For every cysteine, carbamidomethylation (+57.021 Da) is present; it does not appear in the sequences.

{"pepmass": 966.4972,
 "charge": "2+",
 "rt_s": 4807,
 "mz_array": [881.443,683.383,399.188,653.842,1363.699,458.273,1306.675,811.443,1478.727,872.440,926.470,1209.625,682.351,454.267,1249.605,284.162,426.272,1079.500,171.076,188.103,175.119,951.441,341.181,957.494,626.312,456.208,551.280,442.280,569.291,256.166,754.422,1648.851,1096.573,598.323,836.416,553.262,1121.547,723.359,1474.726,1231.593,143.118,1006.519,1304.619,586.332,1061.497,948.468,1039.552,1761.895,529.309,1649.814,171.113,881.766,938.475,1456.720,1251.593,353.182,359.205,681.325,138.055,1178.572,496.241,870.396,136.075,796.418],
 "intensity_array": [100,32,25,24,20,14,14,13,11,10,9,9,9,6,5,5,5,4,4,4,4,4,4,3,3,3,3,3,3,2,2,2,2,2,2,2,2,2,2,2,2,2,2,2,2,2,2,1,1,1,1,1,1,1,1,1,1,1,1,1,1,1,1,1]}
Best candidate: GLP(ox)GLDGPP(ox)GLDGAPGAP(ox)GLR - 0.75 or something unlisted - 0.25
Annotated peaks: 143.118 a2, 171.076 int. P(ox)G, 171.113 b2, 175.119 y1, 256.166 a3, 284.162 b3, 341.181 b4, 399.188 int. P(ox)GLD, 426.272 a5, 454.267 b5, 456.208 int. P(ox)GLDG, 458.273 y4, 496.241 int. PP(ox)GLD, 529.309 y5, 551.280 b6-H2O, 553.262 int. P(ox)GLDGP, 569.291 b6, 586.332 y6, 598.323 a7, 626.312 b7, 653.842 y14++, 682.351 y15++, 683.383 y7, 754.422 y8, 811.443 y9, 836.416 b9, 872.440 y19-H2O++, 881.443 y19++, 926.470 y10, 957.494 p-H2O++, 1006.519 b11, 1039.552 y11, 1096.573 y12, 1121.547 b12, 1178.572 b13, 1209.625 y13, 1231.593 b14-H2O, 1249.605 b14, 1306.675 y14, 1363.699 y15, 1456.720 b17-H2O, 1474.726 b17, 1478.727 y16, 1761.895 y19

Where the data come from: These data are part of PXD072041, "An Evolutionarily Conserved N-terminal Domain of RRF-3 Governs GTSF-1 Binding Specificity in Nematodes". Species in the dataset: Caenorhabditis briggsae and Pristionchus pacificus. Sample conditions: material: whole animals (gravid adults); genotype: wild type; treatment: IgG control (rabbit IgG); time: adult; extract: immunoprecipitation. Digestion protease: trypsin. Instrument = Q Exactive Plus; fragmentation = HCD.